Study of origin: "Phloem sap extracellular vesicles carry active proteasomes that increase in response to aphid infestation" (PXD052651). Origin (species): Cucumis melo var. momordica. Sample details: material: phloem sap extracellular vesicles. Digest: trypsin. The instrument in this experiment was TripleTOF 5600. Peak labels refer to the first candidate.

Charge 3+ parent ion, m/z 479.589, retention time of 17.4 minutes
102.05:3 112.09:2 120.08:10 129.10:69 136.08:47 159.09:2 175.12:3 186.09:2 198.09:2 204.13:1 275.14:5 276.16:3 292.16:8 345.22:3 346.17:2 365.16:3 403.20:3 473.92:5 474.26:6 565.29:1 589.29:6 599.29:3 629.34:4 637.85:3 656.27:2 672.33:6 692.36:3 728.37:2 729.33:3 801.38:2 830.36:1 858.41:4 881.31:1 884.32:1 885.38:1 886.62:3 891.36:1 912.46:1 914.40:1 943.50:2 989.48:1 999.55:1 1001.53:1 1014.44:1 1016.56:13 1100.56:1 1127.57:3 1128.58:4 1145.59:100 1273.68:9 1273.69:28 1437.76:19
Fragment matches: y3 +GIR (345.22), y4 +E (474.26), y5 +D (589.29), y9 (1016.56), y10 +E (1145.59), y11 +K (1273.69), b2 +YK (292.16), b6 (692.36), y6-NH3 (728.37), y10-H2O (1127.57), y10-NH3 (1128.58), b2-NH3 (275.14), b3-H2O (403.20), precursor-NH3+++ (473.92), imm(E) (102.05), imm(R-NH3) (112.09), imm(Y) (136.08)
Possible identities:
1) YKEGLTRDEGIR | probable
PTMs: none; Calculated mass: 1435.7419 Da; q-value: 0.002; Source protein: Proteasome subunit beta (E6C27_scaffold131G001020, A0A5A7UDT6); Species: Cucumis melo; Neutral mass: 1435.745 Da